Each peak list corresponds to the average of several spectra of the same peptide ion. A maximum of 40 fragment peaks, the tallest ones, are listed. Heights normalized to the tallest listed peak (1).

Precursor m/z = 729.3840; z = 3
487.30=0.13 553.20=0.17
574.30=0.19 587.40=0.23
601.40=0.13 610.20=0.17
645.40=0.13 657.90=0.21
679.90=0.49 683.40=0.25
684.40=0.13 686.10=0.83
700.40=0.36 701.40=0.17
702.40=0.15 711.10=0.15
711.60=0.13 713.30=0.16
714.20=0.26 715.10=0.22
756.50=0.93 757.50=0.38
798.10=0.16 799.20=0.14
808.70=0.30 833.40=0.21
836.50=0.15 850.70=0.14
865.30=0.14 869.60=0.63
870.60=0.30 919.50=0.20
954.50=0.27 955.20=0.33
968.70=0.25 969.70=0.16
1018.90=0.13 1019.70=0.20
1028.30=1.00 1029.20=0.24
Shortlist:
#1 EISQLGIIGDITLTSASHAM(+15.99)I (confidence 90%)
Modifications: oxidation on M20
Monoisotopic mass: 2185.1300 Da
Intensity explained: 27%
Protein match: Galectin-3 (Lgals3, P08699)
Residues: 242-262
Protein's organism: Rattus norvegicus
Labelled peaks: 487.30 y4, 553.20 b5-H2O, 574.30 y5, 645.40 y6, 798.10 b16-H2O++, 808.70 y16++, 833.40 y8, 836.50 b8-H2O, 850.70 b17++, 865.30 y17++, 954.50 b19++, 1028.30 b20++

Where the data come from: Species of origin: Rattus norvegicus. Acquired with CID fragmentation. Expect fragment mass errors of up to 0.5 m/z.